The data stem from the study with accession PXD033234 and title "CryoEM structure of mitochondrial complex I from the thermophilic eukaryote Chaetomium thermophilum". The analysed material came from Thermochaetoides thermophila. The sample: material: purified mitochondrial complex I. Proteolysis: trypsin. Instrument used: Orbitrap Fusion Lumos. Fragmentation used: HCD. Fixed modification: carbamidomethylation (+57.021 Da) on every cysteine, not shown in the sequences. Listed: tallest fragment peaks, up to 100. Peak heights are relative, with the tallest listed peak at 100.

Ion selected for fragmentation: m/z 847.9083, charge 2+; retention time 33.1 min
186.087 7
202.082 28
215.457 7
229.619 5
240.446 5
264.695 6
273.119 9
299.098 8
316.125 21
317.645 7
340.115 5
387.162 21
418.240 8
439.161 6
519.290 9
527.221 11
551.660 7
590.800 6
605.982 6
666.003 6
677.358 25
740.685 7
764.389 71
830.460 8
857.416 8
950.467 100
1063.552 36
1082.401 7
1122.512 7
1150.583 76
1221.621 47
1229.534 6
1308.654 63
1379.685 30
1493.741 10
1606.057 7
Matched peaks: 418.240 y4, 519.290 y5 +T, 677.358 y7 +GT, 764.389 y8 +S, 950.467 y9 +W, 1063.552 y10 +L, 1150.583 y11 +S, 1221.621 y12 +A, 1308.654 y13 +S, 1379.685 y14 +A, 1493.741 y15 +N, 202.082 b2 +NS, 316.125 b3 +N, 387.162 b4 +A, 299.098 b3-NH3, 527.221 b6-H2O, 186.087 internal NA, 273.119 internal SNA
Ranking:
1. NSNASASLWSGTTATAR, probability 99%
Modified residues: none | Intensity explained: 84% | Backbone bonds with an ion: 11 of 16 | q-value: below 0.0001 | Species: Chaetomium thermophilum | Order taken from the database: N1-S2, G11-T12, A14-R17